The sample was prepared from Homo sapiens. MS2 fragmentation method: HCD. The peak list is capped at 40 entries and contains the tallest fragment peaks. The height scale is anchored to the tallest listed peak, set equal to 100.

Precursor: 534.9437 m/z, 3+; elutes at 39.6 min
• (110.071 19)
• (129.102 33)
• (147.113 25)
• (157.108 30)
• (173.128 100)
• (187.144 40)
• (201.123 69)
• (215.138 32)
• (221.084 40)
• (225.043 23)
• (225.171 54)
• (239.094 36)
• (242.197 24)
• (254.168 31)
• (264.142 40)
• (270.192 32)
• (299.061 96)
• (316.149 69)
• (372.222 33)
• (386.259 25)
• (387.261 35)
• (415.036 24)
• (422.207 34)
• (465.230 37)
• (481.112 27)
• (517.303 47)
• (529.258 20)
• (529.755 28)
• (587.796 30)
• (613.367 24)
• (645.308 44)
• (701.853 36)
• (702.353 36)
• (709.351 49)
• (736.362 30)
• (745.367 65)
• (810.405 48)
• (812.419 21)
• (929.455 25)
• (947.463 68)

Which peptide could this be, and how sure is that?
ISLDVQHTSSISGMK
Reliability: 0.99

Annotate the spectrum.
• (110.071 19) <immonium H>
• (129.102 33) <y1-H2O>
• (147.113 25) <y1>
• (157.108 30) <?>
• (173.128 100) <a2>
• (187.144 40) <?>
• (201.123 69) <b2>
• (215.138 32) <?>
• (221.084 40) <?>
• (225.043 23) <?>
• (225.171 54) <?>
• (239.094 36) <?>
• (242.197 24) <?>
• (254.168 31) <?>
• (264.142 40) <?>
• (270.192 32) <?>
• (299.061 96) <?>
• (316.149 69) <internal SLD>
• (372.222 33) <?>
• (386.259 25) <?>
• (387.261 35) <?>
• (415.036 24) <?>
• (422.207 34) <y4>
• (465.230 37) <y9-H2O^2>
• (481.112 27) <?>
• (517.303 47) <?>
• (529.258 20) <?>
• (529.755 28) <y10-NH3^2>
• (587.796 30) <y11^2>
• (613.367 24) <?>
• (645.308 44) <y12^2>
• (701.853 36) <y13^2>
• (702.353 36) <y13^2 iso1>
• (709.351 49) <y7>
• (736.362 30) <y14-H2O^2>
• (745.367 65) <y14^2>
• (810.405 48) <y8>
• (812.419 21) <?>
• (929.455 25) <y9-H2O>
• (947.463 68) <y9>

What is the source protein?
Intron Large complex component GCFC2 (GCFC2, P16383), residues 157 to 171.

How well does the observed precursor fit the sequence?
The mass error is +0.6 ppm, as the calculated m/z is 534.9434.

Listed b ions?
b2.

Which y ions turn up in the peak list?
y1, y4, y7, y8, y9, y11, y12, y13 and y14.